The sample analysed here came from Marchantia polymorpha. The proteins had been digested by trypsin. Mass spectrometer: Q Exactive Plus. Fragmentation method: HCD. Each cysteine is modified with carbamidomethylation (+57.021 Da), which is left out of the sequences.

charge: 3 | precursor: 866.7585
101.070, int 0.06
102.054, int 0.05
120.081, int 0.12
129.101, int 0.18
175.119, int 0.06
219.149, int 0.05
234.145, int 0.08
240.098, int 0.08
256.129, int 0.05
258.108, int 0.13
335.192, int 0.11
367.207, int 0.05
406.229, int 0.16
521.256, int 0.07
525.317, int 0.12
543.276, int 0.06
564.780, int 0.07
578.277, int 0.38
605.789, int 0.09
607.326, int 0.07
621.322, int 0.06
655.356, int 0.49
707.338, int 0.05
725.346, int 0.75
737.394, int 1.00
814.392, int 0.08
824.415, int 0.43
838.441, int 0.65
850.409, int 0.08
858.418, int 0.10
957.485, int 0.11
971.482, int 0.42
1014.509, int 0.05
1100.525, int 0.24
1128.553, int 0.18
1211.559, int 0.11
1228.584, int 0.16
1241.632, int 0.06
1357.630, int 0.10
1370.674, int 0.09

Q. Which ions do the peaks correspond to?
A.
y2 +SK 234.15
y3 +T 335.19
y4 +A 406.23
y5 +D 521.26
y6 +G 578.28
y7 +F 725.35
y8 +V 824.42
y9 +F 971.48
y10 +E 1100.53
y11 +Q 1228.58
y12 +E 1357.63
b5 543.28
b8 +LSD 858.42
b9 +V 957.49
b10 +G 1014.51
b11 +N 1128.55
b11^2 564.78
b12 +L 1241.63
b12^2 621.32
b13 +E 1370.67
b15^2 +QE 814.39
y1-H2O 129.10
y7-H2O 707.34
y11-NH3 1211.56
y11-H2O^2 605.79
internal-EQ-H2O 240.10
internal-EQ 258.11
imm. Q 101.07
imm. E 102.05
imm. F 120.08

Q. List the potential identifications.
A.
1) IKDEGLSDVGNLEQEFVFGDATSK (near certain)

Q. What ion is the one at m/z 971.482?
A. m/z 971.482 is assigned as y9, that is, the last 9 residues (FVFGDATSK), charge 1+.

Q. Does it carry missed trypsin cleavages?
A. Missed cleavage count: 1; located after K2.